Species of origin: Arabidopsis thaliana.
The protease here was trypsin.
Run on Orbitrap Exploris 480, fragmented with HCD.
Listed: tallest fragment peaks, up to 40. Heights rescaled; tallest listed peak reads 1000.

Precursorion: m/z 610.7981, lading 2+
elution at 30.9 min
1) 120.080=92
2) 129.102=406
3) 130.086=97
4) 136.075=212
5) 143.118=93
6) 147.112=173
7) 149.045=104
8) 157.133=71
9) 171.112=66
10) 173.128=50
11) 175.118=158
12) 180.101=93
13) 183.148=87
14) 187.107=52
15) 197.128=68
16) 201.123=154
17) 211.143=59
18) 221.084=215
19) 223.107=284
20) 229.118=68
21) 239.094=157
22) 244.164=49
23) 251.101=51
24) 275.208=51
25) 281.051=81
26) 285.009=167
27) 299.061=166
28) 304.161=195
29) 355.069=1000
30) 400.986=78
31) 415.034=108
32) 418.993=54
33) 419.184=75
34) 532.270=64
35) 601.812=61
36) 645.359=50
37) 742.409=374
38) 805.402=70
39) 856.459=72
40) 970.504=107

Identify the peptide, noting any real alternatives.
#1 SYNNPIIDER (99%)

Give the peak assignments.
136.075 [imm(Y)]; 175.118 [y1]; 223.107 [a2]; 251.101 [b2]; 304.161 [y2]; 419.184 [y3]; 532.270 [y4]; 645.359 [y5]; 742.409 [y6]; 856.459 [y7]; 970.504 [y8]

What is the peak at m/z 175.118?
m/z 175.118 is assigned as y1, that is, the last residue (R), charge 1+.

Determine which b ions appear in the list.
b2.